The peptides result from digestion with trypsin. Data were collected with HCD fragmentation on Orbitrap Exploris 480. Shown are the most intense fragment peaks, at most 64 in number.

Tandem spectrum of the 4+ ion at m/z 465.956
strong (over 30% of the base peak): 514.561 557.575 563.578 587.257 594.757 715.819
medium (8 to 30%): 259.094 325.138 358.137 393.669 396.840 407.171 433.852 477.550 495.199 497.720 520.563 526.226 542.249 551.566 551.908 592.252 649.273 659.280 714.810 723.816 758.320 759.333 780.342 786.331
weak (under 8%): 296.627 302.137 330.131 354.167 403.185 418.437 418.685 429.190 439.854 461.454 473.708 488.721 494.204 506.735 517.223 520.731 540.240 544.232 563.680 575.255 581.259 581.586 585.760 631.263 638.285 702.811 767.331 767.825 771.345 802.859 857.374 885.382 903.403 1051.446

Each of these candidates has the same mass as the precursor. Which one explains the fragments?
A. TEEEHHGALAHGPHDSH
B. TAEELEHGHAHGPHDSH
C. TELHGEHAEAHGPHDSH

Chosen: B (TAEELEHGHAHGPHDSH). Matched b and y ions: 13 for A, 25 for B and 13 for C.

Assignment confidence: near certain
Peaks accounted for: 259.094 is int(EE); 296.627 is y5++; 302.137 is b3; 325.138 is y6++; 330.131 is int(AEE); 358.137 is y3; 393.669 is y7++; 396.840 is y11+++; 403.185 is int(HGHA); 407.171 is int(GPHD); 429.190 is y8++; 439.854 is y12+++; 461.454 is precursor-H2O++++; 477.550 is y13+++; 495.199 is y4; 497.720 is y9++; 517.223 is y10-H2O++; 520.563 is y14+++; 526.226 is y10++; 540.240 is b15+++; 563.578 is y15+++; 585.760 is y11-H2O++; 587.257 is y16+++; 592.252 is y5; 594.757 is y11++; 631.263 is y6-H2O; 649.273 is y6; 659.280 is y12++; 715.819 is y13++; 771.345 is y14-H2O++; 780.342 is y14++; 786.331 is y7; 857.374 is y8; 1051.446 is y10